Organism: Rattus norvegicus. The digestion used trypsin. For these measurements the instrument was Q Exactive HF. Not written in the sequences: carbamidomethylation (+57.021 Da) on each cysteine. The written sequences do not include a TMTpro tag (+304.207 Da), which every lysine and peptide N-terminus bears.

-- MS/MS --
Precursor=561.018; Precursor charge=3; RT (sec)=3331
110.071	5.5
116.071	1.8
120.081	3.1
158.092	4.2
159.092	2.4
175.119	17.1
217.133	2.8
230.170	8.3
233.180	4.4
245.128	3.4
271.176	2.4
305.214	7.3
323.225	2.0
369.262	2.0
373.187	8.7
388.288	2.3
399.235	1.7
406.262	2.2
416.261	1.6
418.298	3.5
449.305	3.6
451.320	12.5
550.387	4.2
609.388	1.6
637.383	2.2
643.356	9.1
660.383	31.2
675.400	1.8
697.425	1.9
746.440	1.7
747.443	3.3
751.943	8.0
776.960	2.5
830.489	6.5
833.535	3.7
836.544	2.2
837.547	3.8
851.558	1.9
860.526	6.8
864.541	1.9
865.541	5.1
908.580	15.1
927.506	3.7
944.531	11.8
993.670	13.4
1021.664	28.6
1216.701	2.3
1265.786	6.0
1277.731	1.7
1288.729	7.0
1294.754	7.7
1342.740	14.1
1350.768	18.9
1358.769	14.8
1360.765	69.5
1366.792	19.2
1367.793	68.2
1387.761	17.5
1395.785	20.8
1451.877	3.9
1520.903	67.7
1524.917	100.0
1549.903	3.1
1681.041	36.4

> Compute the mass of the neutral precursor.
The expression (m/z − 1.00728) × 3 evaluates to 1680.032 Da.

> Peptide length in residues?
Length: 9 residues.

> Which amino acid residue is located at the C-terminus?
R, arginine.

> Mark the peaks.
ion	m/z
F immonium	120.081
y(1)-NH3	158.092
y(1)	175.119
y(2)-NH3	271.176
cleaved tag	305.214
b(1)++	369.262
PFQ internal	373.187
y(3)-NH3	399.235
y(3)	416.261
y(5)-NH3	643.356
y(5)	660.383
b(7)++	697.425
y(7)	830.489
b(2)	851.558
b(3)	908.580
y(8)-NH3	927.506
y(8)	944.531
a(4)	993.670
b(4)	1021.664
b(6)	1265.786
parent	1681.041

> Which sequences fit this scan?
KNGIPFQLR
ID confidence: 99%

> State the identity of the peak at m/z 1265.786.
What appears at m/z 1265.786 is b(6), namely the first 6 residues (KNGIPF), charge 1+.